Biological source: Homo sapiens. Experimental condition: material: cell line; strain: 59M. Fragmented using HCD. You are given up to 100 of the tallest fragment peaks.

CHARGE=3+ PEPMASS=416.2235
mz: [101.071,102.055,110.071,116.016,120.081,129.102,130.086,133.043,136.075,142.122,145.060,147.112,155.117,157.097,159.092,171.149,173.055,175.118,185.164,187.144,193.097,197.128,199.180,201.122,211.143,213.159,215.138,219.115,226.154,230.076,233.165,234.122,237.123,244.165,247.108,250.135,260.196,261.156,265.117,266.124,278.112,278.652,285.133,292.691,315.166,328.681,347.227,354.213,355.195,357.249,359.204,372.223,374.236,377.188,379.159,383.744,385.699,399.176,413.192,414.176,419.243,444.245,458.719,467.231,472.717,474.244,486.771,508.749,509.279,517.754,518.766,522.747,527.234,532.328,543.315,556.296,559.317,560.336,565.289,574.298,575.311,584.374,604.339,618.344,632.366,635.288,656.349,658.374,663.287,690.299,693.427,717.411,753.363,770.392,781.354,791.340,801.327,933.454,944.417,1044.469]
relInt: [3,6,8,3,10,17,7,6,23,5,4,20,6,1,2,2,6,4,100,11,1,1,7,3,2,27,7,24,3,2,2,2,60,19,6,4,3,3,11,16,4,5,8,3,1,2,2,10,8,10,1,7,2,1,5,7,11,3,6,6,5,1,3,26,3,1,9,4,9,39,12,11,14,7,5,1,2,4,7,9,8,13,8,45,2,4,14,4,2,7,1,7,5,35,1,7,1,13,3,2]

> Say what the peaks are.
101.07: imm Q, 110.07: imm H, 120.08: imm F, 129.10: y1-H2O, 130.09: y1-NH3, 136.08: imm Y, 147.11: y1, 185.16: a2, 187.14: int. LT-CO, 197.13: int. LT-H2O, 213.16: b2, 215.14: int. LT, 226.15: y2-H2O, 237.12: int. TY-CO, 244.17: y2, 247.11: int. TY-H2O, 265.12: int. TY, 266.12: int. HQ, 278.11: int. YN, 285.13: int. FH, 328.68: y5 2+, 354.21: y3-H2O, 355.20: y3-NH3, 372.22: y3, 377.19: y6-NH3 2+, 379.16: int. TYN, 385.70: y6 2+, 399.18: int. NFH, 413.19: int. FHQ, 458.72: y7-NH3 2+, 467.23: y7 2+, 508.75: y8-H2O 2+, 509.28: y4, 517.75: y8 2+, 527.23: int. NFHQ, 565.29: y9-H2O 2+, 574.30: y9 2+, 656.35: y5, 753.36: y6-NH3, 770.39: y6, 933.45: y7

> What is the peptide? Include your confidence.
VLTYNFHQPK - very high, 99%

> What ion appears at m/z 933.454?
At m/z 933.454 the ion is y7, which denotes the last 7 residues (YNFHQPK), charge 1+.

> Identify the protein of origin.
Tripeptidyl-peptidase 2 (TPP2, P29144), residues 823 to 832.

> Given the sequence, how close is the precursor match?
By calculation the m/z is 416.2241, which means an error of -1.6 ppm.

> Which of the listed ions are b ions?
b2.